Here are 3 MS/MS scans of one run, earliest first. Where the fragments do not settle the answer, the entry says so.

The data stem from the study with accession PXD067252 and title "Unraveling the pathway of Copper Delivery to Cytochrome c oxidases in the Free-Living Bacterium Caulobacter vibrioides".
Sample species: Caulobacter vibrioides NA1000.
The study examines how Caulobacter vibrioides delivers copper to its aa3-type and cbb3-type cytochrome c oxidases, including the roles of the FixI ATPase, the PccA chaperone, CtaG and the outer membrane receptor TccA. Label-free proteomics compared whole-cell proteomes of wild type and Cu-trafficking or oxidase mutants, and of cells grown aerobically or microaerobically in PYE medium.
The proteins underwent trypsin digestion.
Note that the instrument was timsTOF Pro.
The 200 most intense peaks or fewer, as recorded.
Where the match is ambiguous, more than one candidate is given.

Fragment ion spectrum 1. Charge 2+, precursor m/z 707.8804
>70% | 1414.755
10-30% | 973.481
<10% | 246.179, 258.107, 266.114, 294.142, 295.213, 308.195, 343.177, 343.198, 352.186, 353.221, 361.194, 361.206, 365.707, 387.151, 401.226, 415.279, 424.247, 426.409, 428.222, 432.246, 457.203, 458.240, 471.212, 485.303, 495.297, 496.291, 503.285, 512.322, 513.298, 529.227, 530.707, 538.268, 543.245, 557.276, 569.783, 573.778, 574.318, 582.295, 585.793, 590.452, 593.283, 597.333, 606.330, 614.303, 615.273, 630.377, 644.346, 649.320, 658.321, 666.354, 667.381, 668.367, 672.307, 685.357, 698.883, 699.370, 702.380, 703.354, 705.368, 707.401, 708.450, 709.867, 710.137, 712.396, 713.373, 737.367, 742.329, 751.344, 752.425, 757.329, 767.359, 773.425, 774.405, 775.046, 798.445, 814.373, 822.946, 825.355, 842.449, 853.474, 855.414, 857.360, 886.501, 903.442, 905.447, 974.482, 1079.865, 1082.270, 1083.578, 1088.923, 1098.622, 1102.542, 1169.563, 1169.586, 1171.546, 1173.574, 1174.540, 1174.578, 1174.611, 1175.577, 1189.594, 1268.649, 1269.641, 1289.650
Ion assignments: 1414.755 -> precursor; 973.481 -> y10; 974.482 -> y10 isotope; 1169.586 -> b12; 432.246 -> y4; 246.179 -> y2; 698.883 -> precursor-H2O^2+; 1173.574 -> y12; 574.318 -> y6; 773.425 -> y8; 702.380 -> y7; 503.285 -> y5; 699.370 -> precursor-NH3^2+; 713.373 -> b7; 513.298 -> b5; 343.177 -> y7-NH3^2+; 1174.578 -> y12 isotope; 1269.641 -> y13-NH3; 295.213 -> b3-H2O; 258.107 -> int. AAD; 343.198 -> y3-H2O; 495.297 -> b5-H2O; 361.206 -> y3; 1102.542 -> y11; 1268.649 -> b13; 685.357 -> y7-NH3
Best hit: KIAQ[Deamidated]AEAQAAADVK (confidence 0.85) or KIAQAEAQ[Deamidated]AAADVK (confidence 0.10)
Explained intensity: 63%
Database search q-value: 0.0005
Neutral mass: 1413.746 Da

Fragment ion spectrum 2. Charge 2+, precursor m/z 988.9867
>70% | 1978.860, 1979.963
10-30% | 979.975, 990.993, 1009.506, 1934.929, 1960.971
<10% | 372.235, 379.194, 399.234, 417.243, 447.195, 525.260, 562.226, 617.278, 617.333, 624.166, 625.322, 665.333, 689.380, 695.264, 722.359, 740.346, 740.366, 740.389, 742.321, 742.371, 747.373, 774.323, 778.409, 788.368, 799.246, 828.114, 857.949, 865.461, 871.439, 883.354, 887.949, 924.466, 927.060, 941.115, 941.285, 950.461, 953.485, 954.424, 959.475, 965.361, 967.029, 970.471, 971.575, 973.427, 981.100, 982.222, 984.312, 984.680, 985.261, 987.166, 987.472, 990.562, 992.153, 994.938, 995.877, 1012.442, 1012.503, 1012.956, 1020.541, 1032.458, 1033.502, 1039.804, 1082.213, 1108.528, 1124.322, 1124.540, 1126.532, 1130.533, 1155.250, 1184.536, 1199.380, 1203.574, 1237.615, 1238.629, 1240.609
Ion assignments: 1009.506 -> y9; 979.975 -> precursor-H2O^2+; 924.466 -> y16^2+; 399.234 -> b3; 740.366 -> b6; 1237.615 -> y11; 625.322 -> b5; 1124.540 -> y10; 865.461 -> y7; 722.359 -> b6-H2O; 950.461 -> b8-H2O; 1238.629 -> y11 isotope
Best hit: ELRPEDLN[Deamidated]GSQGTYQLR (confidence 0.90)
Explained intensity: 16%
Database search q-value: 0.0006
Neutral mass: 1975.959 Da

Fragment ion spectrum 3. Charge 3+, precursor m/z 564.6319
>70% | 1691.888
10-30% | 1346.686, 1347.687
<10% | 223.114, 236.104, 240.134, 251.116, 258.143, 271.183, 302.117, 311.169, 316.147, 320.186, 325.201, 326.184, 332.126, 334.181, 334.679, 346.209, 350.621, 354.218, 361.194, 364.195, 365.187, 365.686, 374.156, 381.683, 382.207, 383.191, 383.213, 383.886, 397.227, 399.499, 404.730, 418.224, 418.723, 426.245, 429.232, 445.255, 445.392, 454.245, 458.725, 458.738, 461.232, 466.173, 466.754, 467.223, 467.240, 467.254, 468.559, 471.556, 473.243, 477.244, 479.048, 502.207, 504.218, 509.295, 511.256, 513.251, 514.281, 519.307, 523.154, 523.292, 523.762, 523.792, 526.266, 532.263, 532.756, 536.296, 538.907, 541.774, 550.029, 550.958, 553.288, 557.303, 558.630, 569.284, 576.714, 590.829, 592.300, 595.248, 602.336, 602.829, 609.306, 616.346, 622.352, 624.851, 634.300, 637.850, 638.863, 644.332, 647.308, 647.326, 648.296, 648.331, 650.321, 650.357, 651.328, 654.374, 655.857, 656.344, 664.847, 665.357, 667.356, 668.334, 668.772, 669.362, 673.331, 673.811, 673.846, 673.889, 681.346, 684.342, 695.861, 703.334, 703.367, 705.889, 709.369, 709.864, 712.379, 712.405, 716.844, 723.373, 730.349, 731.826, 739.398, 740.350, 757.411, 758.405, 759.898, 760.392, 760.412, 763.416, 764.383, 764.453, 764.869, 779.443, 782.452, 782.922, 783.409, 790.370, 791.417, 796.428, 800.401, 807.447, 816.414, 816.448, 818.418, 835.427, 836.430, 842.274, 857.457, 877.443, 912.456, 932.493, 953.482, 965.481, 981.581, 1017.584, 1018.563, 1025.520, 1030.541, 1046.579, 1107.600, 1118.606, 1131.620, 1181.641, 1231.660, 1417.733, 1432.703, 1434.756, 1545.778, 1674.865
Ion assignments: 1691.888 -> precursor; 1346.686 -> b12; 1347.687 -> b12 isotope; 673.846 -> b12^2+; 1545.778 -> b14; 835.427 -> b8; 523.292 -> b10^2+; 346.209 -> y3; 836.430 -> b8 isotope; 429.232 -> y7^2+; 523.792 -> b10^2+ isotope; 807.447 -> a8; 857.457 -> y7; 558.630 -> precursor-H2O^3+; 1231.660 -> b11; 709.369 -> b13^2+; 511.256 -> b5; 1181.641 -> y10; 647.326 -> y5; 818.418 -> b8-NH3; 258.143 -> y2-NH3; 648.331 -> y5 isotope; 461.232 -> y4; 650.321 -> b6-NH3; 382.207 -> b4; 334.181 -> b6^2+; 418.224 -> b8^2+; 514.281 -> b10-H2O^2+; 760.392 -> y6; 1417.733 -> b13; 651.328 -> b6-NH3 isotope; 932.493 -> b9; 712.379 -> y12^2+; 764.869 -> b14-NH3^2+; 334.679 -> b6^2+ isotope; 764.383 -> b14-H2O^2+; 364.195 -> b4-H2O; 383.191 -> int. GT[Dehydrated]LE; 616.346 -> b11^2+; 466.754 -> b9^2+; 655.857 -> y11^2+; 365.187 -> b4-NH3; 667.356 -> b6; 397.227 -> int. PLW; 664.847 -> b12-H2O^2+; 251.116 -> b3-H2O; 325.201 -> int. RPA
Best hit: QGT[Dehydrated]LERPAPLWDAQK (confidence 0.55) or QGTLE[Dehydrated]RPAPLWDAQK (confidence 0.25) or none of these (confidence 0.20)
Neutral mass: 1690.874 Da